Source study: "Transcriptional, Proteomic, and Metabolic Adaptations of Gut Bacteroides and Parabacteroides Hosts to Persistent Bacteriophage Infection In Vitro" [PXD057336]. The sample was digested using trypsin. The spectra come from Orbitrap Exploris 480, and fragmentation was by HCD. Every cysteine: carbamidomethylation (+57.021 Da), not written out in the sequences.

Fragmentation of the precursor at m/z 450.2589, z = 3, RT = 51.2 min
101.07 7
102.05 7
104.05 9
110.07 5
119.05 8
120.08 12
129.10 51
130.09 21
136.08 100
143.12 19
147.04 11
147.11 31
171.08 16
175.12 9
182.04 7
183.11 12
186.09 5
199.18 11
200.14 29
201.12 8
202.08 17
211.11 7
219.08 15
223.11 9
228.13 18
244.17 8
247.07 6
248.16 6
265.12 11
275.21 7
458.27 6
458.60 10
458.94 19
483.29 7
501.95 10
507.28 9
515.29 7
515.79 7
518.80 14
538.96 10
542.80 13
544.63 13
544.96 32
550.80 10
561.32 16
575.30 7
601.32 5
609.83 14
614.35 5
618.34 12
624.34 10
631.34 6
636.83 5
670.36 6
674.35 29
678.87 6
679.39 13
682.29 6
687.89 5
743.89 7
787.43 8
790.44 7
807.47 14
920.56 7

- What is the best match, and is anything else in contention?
  LNSNIQQYLKK, probability 0.99

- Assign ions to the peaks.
  - imm(Y), 136.08
- y1-H2O, 129.10
- y1, 147.11
- a2, 200.14
- y1-NH3, 130.09
- b2, 228.13
- y9++, 561.32
- y6, 807.47
- y10-NH3++, 609.83
- y10++, 618.34
- imm(Q), 101.07
- y6-NH3, 790.44
- y7, 920.56
- y2, 275.21
- b2-NH3, 211.11

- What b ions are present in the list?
  b2.